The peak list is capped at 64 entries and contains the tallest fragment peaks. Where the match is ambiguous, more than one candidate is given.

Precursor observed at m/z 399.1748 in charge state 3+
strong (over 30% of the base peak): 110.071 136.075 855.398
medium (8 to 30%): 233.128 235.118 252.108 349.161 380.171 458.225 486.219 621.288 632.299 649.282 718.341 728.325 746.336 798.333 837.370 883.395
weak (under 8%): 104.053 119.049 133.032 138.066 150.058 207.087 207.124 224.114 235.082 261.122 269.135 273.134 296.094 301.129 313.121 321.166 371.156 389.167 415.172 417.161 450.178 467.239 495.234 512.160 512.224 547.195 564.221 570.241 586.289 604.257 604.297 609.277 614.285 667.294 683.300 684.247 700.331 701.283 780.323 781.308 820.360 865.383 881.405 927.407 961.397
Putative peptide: HPYPHNHYM - confident
Elemental formula: C55H70N16O13S
Monoisotopic mass: 1194.5029 Da
Mass error: -0.3 ppm
Intensity explained: 86%
Bond coverage: 7 of 8
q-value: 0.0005
Protein match: Cbp/p300-interacting transactivator 2 (CITED2, Q99967)
Position in protein: 127-135
Order not shown by the fragments: H1-P2
Fragment ions: 110.071 imm H, 136.075 imm Y, 855.398 a7, 233.128 int PY-CO, 746.336 b6, 798.333 y6, 380.171 b3-H2O, 235.118 b2, 718.341 a6, 252.108 int HN, 728.325 b6-H2O, 632.299 b5, 486.219 int PHNH, 883.395 b7, 349.161 int PHN, 649.282 int PHNHY, 261.122 int PY, 495.234 b4, 701.283 y5, 150.058 y1, 224.114 int HN-CO, 564.221 y4, 313.121 y2, 450.178 y3, 104.053 imm M, 604.297 a5, 609.277 int PYPHN, 207.124 a2, 415.172 int NHY, 865.383 b7-H2O, 781.308 y6-NH3, 614.285 b5-H2O, 512.224 int YPHN, 301.129 int HY, 547.195 y4-NH3, 389.167 int HNH, 273.134 int HY-CO, 684.247 y5-NH3, 467.239 a4, 961.397 y7

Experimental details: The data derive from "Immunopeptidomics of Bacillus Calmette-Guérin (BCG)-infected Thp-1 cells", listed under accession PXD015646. PMA-differentiated THP-1 cells infected with BCG-GFP; lysis, immunoprecipitation with W6/32 (HLA class I), acid elution, RP-HPLC cleanup into two pooled fractions (odd/even); nanoLC-MS/MS on Orbitrap Fusion Lumos, HCD, searched with no enzyme specificity. Sample details: organism: Homo sapiens infected with Mycobacterium bovis BCG; strain: THP-1; material: macrophage-like cells (PMA-differentiated); treatment: infection with BCG-GFP; extract: HLA class I-bound peptides (W6/32 immunoprecipitation); fraction: pooled even HPLC fractions. Data were acquired on peptides that had not been treated with a protease. The mass spectrometer was Orbitrap Fusion Lumos.